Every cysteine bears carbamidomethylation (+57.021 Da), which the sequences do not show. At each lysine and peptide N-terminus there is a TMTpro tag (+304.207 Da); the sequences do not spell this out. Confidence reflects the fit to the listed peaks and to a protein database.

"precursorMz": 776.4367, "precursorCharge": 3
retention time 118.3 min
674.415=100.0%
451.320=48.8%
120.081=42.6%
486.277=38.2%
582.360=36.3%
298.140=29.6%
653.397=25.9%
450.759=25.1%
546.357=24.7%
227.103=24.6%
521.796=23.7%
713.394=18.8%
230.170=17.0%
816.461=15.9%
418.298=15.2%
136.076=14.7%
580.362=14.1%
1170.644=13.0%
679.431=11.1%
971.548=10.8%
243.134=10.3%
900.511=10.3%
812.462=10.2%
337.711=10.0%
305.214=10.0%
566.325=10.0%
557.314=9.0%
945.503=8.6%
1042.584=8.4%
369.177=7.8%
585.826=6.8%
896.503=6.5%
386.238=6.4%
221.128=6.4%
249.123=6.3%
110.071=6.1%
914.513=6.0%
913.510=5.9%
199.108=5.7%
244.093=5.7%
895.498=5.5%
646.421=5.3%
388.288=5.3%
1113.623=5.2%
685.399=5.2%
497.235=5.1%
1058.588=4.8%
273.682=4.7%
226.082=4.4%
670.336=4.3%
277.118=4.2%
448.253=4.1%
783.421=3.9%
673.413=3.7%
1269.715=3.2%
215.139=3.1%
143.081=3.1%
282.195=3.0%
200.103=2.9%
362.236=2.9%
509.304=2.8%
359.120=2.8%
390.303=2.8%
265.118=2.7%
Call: LQQPEAAAGVLEYAMK
Confidence: near certain, 99%
Not ruled out: nothing close
Mass error: +1.3 ppm; Matched intensity: 57%; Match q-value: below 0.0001; Organism: Homo sapiens; Stretches of unproven order: P4-E5
Fragment annotation: 674.415 -> b3, 451.320 -> y1, 582.360 -> y2, 298.140 -> PEA internal, 653.397 -> y3, 546.357 -> b2, 227.103 -> PE internal, 816.461 -> y4, 418.298 -> b1, 136.076 -> Imm-Y, 1170.644 -> b9, 971.548 -> b6, 243.134 -> LE internal, 900.511 -> b5, 305.214 -> whole tag, 945.503 -> y5, 1042.584 -> b7, 369.177 -> PEAA internal, 199.108 -> PE-CO internal, 646.421 -> a3, 1113.623 -> b8, 497.235 -> PEAAAG internal, 1058.588 -> y6, 1269.715 -> b10, 215.139 -> LE-CO internal, 143.081 -> AA internal, 200.103 -> AAG internal, 390.303 -> a1
Probable second peptide in the scan: GFGFVTFENEDVVEK, charge 3, m/z 775.75; its peaks: 509.304 -> b2, 566.325 -> b3, 580.362 -> y2, 679.431 -> y3, 713.394 -> b4, 812.462 -> b5, 913.510 -> b6

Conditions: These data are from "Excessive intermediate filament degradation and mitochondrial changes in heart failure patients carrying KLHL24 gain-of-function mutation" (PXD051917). The sample originates from Homo sapiens. The proteins were cleaved with trypsin. Fragmentation by HCD; spectra measured on Orbitrap Exploris 480.